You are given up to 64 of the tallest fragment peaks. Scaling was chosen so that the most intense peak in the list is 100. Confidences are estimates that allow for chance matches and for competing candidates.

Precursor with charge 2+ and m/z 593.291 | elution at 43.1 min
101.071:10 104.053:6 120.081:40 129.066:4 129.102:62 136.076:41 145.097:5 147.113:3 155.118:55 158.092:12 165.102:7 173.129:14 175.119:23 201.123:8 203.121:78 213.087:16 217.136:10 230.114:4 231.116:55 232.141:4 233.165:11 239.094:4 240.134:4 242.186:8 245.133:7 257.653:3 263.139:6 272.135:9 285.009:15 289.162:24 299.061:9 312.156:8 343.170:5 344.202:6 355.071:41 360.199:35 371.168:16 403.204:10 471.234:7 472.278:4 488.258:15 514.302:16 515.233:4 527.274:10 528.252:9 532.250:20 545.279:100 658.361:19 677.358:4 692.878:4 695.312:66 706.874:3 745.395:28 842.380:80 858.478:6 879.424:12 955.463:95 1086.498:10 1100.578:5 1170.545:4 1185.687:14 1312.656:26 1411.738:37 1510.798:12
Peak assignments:
y1 175.119
y2 289.162
y3 403.204
y4 532.250
y5 695.312
y6 842.380
y7 955.463
y8 1086.498
b2 231.116
b3 344.202
y1-NH3 158.092
y2-NH3 272.135
a2 203.121
int(ML-CO) 217.136
int(ML) 245.133
imm M 104.053
imm F 120.081
imm Y 136.076
Top hit: VMLFYENNR
ID confidence: confident
Modifications: none; Monoisotopic mass: 1184.5648 Da; Backbone bonds with an ion: 8 of 8; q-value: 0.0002; Source protein: DUF4912 domain-containing protein (TPE_1104, S5ZTY4)

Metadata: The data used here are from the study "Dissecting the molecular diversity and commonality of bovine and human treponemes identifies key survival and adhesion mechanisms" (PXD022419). Recorded for this sample: organism: Treponema pedis; material: cell pellet. The protease here was trypsin. MS/MS acquired on Q Exactive.